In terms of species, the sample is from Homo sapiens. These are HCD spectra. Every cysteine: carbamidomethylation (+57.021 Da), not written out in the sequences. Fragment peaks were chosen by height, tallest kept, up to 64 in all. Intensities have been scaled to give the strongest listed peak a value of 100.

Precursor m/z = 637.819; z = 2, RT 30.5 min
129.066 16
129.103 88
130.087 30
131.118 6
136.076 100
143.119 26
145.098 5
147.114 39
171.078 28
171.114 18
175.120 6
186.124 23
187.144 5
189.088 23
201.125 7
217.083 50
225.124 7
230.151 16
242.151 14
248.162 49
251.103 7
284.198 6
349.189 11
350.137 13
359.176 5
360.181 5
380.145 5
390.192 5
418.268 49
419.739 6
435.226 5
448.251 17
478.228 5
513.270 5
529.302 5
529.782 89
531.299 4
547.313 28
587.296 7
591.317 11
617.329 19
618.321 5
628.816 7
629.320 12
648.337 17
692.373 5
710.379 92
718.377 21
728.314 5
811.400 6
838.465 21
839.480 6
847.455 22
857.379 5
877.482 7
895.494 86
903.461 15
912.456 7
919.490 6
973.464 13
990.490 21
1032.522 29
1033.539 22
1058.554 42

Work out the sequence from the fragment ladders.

The neutral mass calculated from the precursor m/z 637.819 and charge 2+ is 1273.623 Da.

In the y series, reading runs from the C-terminus and begins at water plus a proton (19.018):
y1 147.114: +128.096 = K
y2 248.162: +101.048 = T
y4 418.268: +170.106 = possibly A + V, or G + L/I (order not shown)
y5 547.313: +129.045 = E
y6 710.379: +163.066 = Y
y7 838.465: +128.086 = K
y8 895.494: +57.029 = G
y9 1058.554: +163.060 = Y
Whole peptide (MH+) minus the last y ion: 216.08 = possibly D + T, or E + S (order not shown)

Here is the b series, read from the N-terminus and starting from a proton (1.007):
b2 217.083: +216.076 = possibly D + T, or E + S (order not shown)
b3 380.145: +163.062 = Y
b(n) 857.379: +477.234 = an unresolved gap

So far the sequence reads (216.076 Da)YGKYE(170.106 Da)TK, with masses in place of the unread parts.

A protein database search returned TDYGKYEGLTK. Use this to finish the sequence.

TD weighs 216.075, for the gap of 216.076.
GL weighs 170.106, for the gap of 170.106.
Peptide mass: 1273.619 Da (calculated).

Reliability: 0.99
Assignments:
129.103	y1-H2O
130.087	y1-NH3
136.076	imm. Y
143.119	GL-CO internal
147.114	y1
171.114	GL internal
186.124	GK internal
189.088	a2
217.083	b2
230.151	y2-H2O
248.162	y2
349.189	YGK internal
350.137	YEG internal
380.145	b3
418.268	y4
419.739	y7(2+)
448.251	y8(2+)
529.302	y5-H2O
529.782	y9(2+)
547.313	y5
587.296	y10(2+)
628.816	precursor-H2O(2+)
710.379	y6
838.465	y7
857.379	b7
877.482	y8-H2O
895.494	y8
1058.554	y9